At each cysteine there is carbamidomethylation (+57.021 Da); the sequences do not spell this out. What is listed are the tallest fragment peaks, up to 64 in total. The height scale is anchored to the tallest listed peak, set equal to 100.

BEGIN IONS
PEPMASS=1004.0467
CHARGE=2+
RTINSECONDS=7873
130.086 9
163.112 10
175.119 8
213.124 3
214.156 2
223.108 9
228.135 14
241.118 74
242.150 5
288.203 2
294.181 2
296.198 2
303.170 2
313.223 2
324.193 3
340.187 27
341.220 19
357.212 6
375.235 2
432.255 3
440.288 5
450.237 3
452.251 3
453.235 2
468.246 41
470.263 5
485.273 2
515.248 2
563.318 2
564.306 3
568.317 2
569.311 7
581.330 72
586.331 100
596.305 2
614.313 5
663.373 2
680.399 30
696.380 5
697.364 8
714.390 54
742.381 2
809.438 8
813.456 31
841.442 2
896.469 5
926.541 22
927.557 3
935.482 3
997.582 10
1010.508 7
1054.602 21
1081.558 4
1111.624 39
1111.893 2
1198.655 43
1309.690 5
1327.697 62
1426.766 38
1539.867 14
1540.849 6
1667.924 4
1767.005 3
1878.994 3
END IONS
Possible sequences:
- VPPSSLVQERSFFVRMK, probability 0.90
Formula: C91H147N25O24S; Calculated monoisotopic mass: 2006.0772 Da; Precursor mass error: +0.8 ppm; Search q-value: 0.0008; Protein: Neuronal PAS domain-containing protein 1 (NPAS1, Q99742); Species: Homo sapiens; Measured neutral mass: 2006.079 Da
Peak assignments:
* 1426.766 = y11
* 294.181 = b3
* 468.246 = b5
* 581.330 = b6
* 680.399 = b7
* 1327.697 = b12
* 130.086 = y1-NH3
* 450.237 = b5-H2O
* 563.318 = b6-H2O
* 1309.690 = b12-H2O
* 341.220 = int(LVQ)
* 470.263 = int(LVQE)

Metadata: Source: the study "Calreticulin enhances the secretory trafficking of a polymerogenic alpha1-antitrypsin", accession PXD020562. Sample: Homo sapiens. Experimental condition: strain: Huh7.5; material: hepatoma cells; treatment: transfected with eYFP-ATZ; extract: GFP-Trap pull-down of eYFP-ATZ. The protease here was trypsin. Spectra were acquired by HCD fragmentation.